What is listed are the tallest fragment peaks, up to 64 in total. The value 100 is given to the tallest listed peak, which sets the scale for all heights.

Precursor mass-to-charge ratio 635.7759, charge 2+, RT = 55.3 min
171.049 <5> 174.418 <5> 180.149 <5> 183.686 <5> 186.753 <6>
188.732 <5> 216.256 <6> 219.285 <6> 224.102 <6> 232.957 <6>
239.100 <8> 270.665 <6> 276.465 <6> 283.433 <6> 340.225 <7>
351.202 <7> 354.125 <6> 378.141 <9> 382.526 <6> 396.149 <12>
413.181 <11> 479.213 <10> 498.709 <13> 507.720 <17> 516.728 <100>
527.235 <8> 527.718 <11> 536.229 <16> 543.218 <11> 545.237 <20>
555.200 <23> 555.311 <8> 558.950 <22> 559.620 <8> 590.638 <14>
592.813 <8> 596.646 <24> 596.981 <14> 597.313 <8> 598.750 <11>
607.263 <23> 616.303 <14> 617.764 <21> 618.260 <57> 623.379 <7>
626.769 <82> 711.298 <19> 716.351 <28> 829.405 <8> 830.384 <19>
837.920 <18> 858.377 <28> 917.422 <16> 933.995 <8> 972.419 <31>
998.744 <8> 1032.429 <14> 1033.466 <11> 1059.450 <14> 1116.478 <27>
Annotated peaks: y2 = 239.100, y3 = 354.125, y6 = 555.200, y7 = 711.298, y8 = 858.377, y9 = 972.419, y10 = 1059.450, y11 = 1116.478, y12^2 = 607.263, b5 = 413.181, b7 = 716.351, b9 = 830.384, b10 = 917.422, b11 = 1032.429, b11^2 = 516.728, b12^2 = 545.237, y12-NH3^2 = 598.750, b5-NH3 = 396.149, b6-NH3 = 543.218, b11-H2O^2 = 507.720, b12-H2O^2 = 536.229, parent-H2O^2 = 626.769
Candidate: GPGSNFRGGSDGY
Est. probability: 99%
Modifications: none
Molecular formula: C53H75N17O20
Intensity explained: 57%
Bonds covered: 11 of 12
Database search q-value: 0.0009
Order not fixed by the main ion series: none

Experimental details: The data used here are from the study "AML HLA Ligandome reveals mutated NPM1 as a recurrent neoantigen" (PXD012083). Species of origin: Homo sapiens. Sample details: material: peripheral blood mononuclear cells; clinical group: acute myeloid leukemia; extract: HLA-bound peptides (immunoprecipitation). Take into account that no protease digestion was applied to these peptides. Precursor fragmentation: CID.